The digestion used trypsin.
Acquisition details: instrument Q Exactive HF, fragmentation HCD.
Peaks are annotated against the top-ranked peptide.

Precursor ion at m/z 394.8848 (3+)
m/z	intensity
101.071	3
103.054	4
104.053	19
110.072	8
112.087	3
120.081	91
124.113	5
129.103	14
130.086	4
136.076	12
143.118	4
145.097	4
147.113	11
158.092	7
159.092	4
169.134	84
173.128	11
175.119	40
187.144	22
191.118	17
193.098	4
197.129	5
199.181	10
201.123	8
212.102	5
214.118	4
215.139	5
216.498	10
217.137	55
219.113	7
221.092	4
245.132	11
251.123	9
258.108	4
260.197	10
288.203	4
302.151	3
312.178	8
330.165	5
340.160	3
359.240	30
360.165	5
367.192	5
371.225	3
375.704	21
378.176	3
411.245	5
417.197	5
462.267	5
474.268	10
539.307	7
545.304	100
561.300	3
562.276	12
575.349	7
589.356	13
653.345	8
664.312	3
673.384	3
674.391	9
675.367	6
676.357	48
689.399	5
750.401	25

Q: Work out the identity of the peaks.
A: 101.071 (immonium Q), 110.072 (immonium H), 112.087 (immonium R-NH3), 120.081 (immonium F), 158.092 (y1-NH3+), 175.119 (y1+), 191.118 (a2+), 219.113 (b2+), 302.151 (b3-H2O+), 312.178 (y2+), 340.160 (int PNQ), 367.192 (y6-NH3++), 375.704 (y6++), 411.245 (y3+), 539.307 (y4+), 653.345 (y5+), 750.401 (y6+)

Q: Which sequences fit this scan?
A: FATLPNQVHR [0.99]

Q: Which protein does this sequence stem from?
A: Septin-4 (SEPTIN4, O43236), residues 127 to 136 (shared; other genes: 1).

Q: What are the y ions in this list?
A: y1, y2, y3, y4, y5 and y6.

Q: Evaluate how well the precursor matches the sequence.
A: The computed m/z is 394.8841; the error is therefore +1.7 ppm.